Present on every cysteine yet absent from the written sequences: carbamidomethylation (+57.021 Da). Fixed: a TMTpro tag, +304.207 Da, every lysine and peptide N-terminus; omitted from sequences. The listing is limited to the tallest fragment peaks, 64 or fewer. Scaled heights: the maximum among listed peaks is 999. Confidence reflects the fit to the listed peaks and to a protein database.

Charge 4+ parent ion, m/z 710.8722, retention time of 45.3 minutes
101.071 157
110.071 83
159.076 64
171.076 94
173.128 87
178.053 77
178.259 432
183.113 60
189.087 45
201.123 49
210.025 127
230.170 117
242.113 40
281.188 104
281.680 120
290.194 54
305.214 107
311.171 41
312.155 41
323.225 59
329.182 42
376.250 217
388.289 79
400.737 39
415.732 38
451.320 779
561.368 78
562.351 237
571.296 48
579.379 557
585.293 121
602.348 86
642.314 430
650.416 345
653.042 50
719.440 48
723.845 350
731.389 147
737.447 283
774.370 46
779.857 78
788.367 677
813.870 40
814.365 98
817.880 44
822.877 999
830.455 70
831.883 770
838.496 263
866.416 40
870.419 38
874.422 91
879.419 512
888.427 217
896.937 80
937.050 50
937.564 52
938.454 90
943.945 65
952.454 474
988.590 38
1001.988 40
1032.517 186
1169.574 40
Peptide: APEEVSDHNYESIQVTSAQK
Match confidence: 99%
Modified residues: only the fixed ones
Precursor error: +3.9 ppm
Bonds covered: 17 of 19
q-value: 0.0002
Species: Mus musculus
Matched peaks: immonium Q (101.071), immonium H (110.071), int. SA (159.076), int. TS-H2O (171.076), int. SI-CO (173.128), int. SI-H2O (183.113), int. TS (189.087), int. SI (201.123), y2-NH3²⁺ (281.680), y2²⁺ (290.194), cleaved tag (305.214), int. SIQ-H2O (311.171), int. SIQ (329.182), b1 (376.250), y1 (451.320), y2-H2O (561.368), y2-NH3 (562.351), y2 (579.379), b8²⁺ (585.293), b3 (602.348), b9²⁺ (642.314), y3 (650.416), y4-H2O (719.440), b10²⁺ (723.845), b4 (731.389), y4 (737.447), b11-NH3²⁺ (779.857), b11²⁺ (788.367), b12-H2O²⁺ (822.877), b5 (830.455), b12²⁺ (831.883), y5 (838.496), b13-H2O²⁺ (879.419), b13²⁺ (888.427), y6 (937.564), b14-NH3²⁺ (943.945), b14²⁺ (952.454), b15²⁺ (1001.988), b7 (1032.517), b8 (1169.574)

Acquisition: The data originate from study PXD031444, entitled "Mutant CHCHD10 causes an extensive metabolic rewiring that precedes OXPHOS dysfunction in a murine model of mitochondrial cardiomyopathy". organism=Mus musculus. Digestion: trypsin. For these measurements the instrument was Orbitrap Fusion Lumos and fragmentation was done by HCD.